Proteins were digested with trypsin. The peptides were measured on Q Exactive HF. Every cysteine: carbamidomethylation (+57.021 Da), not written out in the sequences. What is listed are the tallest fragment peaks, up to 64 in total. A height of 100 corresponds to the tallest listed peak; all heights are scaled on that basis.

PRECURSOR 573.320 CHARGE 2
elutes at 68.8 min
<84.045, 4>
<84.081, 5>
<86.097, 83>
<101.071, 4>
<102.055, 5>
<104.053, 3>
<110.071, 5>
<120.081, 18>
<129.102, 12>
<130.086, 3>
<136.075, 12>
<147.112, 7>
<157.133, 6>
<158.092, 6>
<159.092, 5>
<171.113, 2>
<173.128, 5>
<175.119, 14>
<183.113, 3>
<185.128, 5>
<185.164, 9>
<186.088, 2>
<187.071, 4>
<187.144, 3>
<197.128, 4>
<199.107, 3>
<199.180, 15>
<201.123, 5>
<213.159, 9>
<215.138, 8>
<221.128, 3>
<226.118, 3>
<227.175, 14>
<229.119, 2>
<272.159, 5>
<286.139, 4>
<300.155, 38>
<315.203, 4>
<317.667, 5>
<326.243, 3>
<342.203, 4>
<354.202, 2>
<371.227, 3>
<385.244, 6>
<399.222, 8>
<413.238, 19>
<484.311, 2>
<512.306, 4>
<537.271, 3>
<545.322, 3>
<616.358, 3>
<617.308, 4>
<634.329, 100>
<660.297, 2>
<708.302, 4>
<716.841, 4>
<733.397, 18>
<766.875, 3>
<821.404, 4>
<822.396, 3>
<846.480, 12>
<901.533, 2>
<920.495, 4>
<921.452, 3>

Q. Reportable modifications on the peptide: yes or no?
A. No, there is none to report.

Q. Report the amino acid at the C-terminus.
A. R (arginine).

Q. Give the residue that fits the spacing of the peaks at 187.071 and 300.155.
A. The observed gap, 113.084, agrees with the residue mass of leucine or isoleucine (L/I), 113.084.

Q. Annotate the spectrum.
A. y1 (175.119), y5 (537.271), y6 (634.329), y6++ (317.667), y7 (733.397), y8 (846.480), b2 (187.071), b3 (300.155), b4 (413.238), b5 (512.306), y1-NH3 (158.092), y6-NH3 (617.308), a3 (272.159), a4 (385.244), a5 (484.311), int LV-CO (185.164), int VP (197.128), int IL-CO (199.180), int DI-CO (201.123), int LV (213.159), int IL (227.175), int DI (229.119), int ILV (326.243), int DIL (342.203), L/I immonium (86.097), F immonium (120.081)

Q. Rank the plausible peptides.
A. ADILVPGFASR
Reliability: 98%

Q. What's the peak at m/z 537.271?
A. The ion y5 accounts for m/z 537.271: the last 5 residues (GFASR), charge 1+.

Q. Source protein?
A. Protein stoned-B (A0A7M7TDC4), residues 949 to 959.

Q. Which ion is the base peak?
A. The peak at m/z 634.329 belongs to y6, i.e. the last 6 residues (PGFASR), charge 1+.